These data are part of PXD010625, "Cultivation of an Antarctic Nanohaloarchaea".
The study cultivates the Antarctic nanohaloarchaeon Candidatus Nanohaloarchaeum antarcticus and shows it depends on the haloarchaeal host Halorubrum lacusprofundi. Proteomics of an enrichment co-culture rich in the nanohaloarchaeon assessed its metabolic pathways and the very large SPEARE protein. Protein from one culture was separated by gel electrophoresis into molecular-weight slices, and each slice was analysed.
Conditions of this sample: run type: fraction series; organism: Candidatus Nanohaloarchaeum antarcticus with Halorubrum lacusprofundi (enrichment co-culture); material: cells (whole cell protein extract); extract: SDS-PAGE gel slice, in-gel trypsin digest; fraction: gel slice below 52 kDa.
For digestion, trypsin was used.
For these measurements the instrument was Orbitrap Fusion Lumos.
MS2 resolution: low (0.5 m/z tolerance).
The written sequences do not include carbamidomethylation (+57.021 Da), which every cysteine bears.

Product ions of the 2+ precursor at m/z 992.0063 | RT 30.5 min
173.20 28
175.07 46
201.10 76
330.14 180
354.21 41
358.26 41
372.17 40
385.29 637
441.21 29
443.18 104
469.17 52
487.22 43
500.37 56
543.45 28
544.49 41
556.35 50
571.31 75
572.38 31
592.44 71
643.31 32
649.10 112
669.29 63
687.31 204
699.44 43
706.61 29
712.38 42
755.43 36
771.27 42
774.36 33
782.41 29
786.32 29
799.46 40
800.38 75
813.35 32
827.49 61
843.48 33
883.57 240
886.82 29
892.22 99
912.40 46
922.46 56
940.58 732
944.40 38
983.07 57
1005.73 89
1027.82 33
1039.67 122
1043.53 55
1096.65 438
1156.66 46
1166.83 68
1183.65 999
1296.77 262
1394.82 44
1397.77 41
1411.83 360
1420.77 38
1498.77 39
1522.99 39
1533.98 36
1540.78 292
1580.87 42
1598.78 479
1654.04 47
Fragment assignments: a2 173.20; y1 175.07; b2 201.10; b3 330.14; y3 385.29; b4 443.18; y4 500.37; y5 571.31; y12²⁺ 592.44; y13²⁺ 649.10; b6-H2O 669.29; b6 687.31; y6 699.44; b7-H2O 782.41; y7 786.32; b7 800.38; y16²⁺ 827.49; y8 883.57; y17²⁺ 892.22; y9-H2O 922.46; y9 940.58; b9 944.40; parent-H2O²⁺ 983.07; y10 1039.67; b10 1043.53; y11 1096.65; y12 1183.65; y13 1296.77; y14 1411.83; y15 1540.78; b16-H2O 1580.87; b16 1598.78; y16 1654.04
Top candidate: AEELEDISGVGPSKADPLR
ID confidence: 99%
Other contenders: none close
PTMs: none
Backbone bonds with an ion: 16 of 18
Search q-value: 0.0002
Neutral mass: 1981.998 Da
Residues whose order the peaks leave open: A1-E2, P17-L18